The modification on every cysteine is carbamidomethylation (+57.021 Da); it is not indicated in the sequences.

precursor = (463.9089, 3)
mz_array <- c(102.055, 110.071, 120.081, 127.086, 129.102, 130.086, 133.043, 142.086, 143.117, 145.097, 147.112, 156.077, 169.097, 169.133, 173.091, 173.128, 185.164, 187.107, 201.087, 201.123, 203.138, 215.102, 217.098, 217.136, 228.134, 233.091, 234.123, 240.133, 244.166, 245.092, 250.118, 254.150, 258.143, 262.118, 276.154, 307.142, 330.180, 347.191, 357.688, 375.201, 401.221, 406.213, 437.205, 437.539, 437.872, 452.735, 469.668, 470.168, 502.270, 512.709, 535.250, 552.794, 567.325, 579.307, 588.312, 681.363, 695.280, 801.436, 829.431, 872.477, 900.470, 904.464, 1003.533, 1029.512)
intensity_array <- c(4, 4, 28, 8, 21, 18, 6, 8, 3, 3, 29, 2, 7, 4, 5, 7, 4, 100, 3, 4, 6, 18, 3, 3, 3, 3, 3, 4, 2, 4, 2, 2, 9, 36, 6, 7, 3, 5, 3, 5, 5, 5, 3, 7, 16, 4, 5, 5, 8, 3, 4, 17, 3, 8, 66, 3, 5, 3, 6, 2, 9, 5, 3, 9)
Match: DVATVCRQLAEK
Chance of being right: 99%
Alternatives: none
Mods: only the fixed ones
Monoisotopic mass: 1388.7082 Da
Precursor error: -2.4 ppm
Protein match: Methionine adenosyltransferase 2 subunit beta (MAT2B, Q9NZL9)
Residues: 226-237
Species: Homo sapiens
Annotation: immonium E (102.055), y1-H2O (129.102), y1-NH3 (130.086), immonium C(cam) (133.043), int AT-CO (145.097), y1 (147.112), int AT (173.091), int TV-CO (173.128), a2 (187.107), int AE (201.087), int TV (201.123), b2 (215.102), a3 (258.143), y2 (276.154), y3 (347.191), y7(2+) (452.735), y8(2+) (502.270), y9(2+) (552.794), y10-H2O(2+) (579.307), y10(2+) (588.312), y7 (904.464), y8 (1003.533)

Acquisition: The sample was sourced from Homo sapiens. Sample details: material: colorectal tissue, microdissected cells (FFPE); clinical group: normal mucosa. Digestion: trypsin. Fragmentation was done with HCD.